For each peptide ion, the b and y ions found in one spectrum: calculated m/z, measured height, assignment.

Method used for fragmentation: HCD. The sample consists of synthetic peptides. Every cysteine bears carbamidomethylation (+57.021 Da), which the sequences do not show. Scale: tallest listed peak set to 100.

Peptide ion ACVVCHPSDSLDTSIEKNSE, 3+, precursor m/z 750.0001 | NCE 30
148.060 14 = y1+;
232.075 100 = b2+;
235.092 11 = y2+;
331.143 35 = b3+;
349.135 7 = y3+;
360.182 4 = y6++;
430.212 7 = b4+;
454.222 2 = y8++;
477.230 35 = y4+;
513.710 2 = b9++;
557.226 4 = b10++;
590.242 5 = b5+;
606.273 39 = y5+;
671.282 6 = b12++;
712.823 2 = y13++;
719.357 18 = y6+;
721.806 3 = b13++;
727.301 16 = b6+;
806.389 22 = y7+;
821.864 1 = b15++;
829.879 4 = y15++;
886.385 1 = b16++;
907.437 16 = y8+;
909.894 5 = y16++;
911.386 3 = b8+;
950.432 4 = b17++;
959.428 7 = y17++;
1007.454 3 = b18++;
1008.963 11 = y18++;
1022.464 14 = y9+;
1026.413 5 = b9+;
1113.445 15 = b10+;
1135.548 2 = y10+;
1222.580 2 = y11+;
1226.529 4 = b11+;
1341.556 9 = b12+;
1424.639 3 = y13+;
1442.604 3 = b13+;
1521.692 11 = y14+;
1529.636 1 = b14+

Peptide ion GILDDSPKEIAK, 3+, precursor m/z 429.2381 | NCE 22
147.113 2 = y1+;
171.113 11 = b2+;
218.150 1 = y2+;
284.197 1 = b3+;
331.234 1 = y3+;
343.216 1 = y6++;
386.732 1 = y7++;
399.224 1 = b4+;
444.245 6 = y8++;
460.277 1 = y4+;
501.759 16 = y9++;
558.301 100 = y10++;
588.372 1 = y5+;
614.843 1 = y11++;
685.424 1 = y6+;
772.456 1 = y7+;
887.483 1 = y8+;
1002.510 1 = y9+

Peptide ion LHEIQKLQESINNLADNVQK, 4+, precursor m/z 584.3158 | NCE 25
147.113 8 = y1+;
251.150 6 = b2+;
275.171 4 = y2+;
337.677 4 = y6++;
374.240 2 = y3+;
380.193 2 = b3+;
394.219 2 = y7++;
402.887 4 = b10+++;
478.596 3 = b12+++;
488.283 7 = y4+;
493.277 3 = b4+;
516.611 16 = b13+++;
554.305 5 = b14+++;
560.311 5 = b9++;
577.984 6 = b15+++;
603.310 42 = y5+;
603.828 15 = b10++;
621.336 81 = b5+;
652.357 4 = y17+++;
654.341 3 = b17+++;
660.370 13 = b11++;
674.347 100 = y6+;
687.364 36 = b18+++;
717.391 32 = b12++;
774.412 79 = b13++;
787.431 6 = y7+;
830.954 3 = b14++